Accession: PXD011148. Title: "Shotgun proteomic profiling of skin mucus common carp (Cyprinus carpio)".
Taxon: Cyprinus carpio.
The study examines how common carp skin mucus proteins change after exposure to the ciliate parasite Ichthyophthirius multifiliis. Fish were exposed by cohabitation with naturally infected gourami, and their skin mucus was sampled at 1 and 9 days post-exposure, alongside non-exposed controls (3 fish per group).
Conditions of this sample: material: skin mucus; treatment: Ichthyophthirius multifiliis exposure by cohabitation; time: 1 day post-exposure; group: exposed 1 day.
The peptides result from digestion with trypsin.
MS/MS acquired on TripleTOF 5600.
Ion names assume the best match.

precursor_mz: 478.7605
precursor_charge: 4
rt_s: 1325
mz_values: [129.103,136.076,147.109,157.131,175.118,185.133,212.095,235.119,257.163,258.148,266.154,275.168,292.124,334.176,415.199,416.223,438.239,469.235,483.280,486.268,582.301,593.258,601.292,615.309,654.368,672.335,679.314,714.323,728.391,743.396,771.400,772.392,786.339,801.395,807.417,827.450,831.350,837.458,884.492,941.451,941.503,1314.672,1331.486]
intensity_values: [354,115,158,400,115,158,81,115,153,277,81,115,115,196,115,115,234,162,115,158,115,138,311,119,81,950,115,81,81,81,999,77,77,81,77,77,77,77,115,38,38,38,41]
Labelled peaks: 175.12 is y1, 771.40 is y6, 672.34 is y11²⁺, 129.10 is b2²⁺
Top hit: KKNVVLENDTDKPQQR
Posterior probability: 50%
Next best: anything else, 50%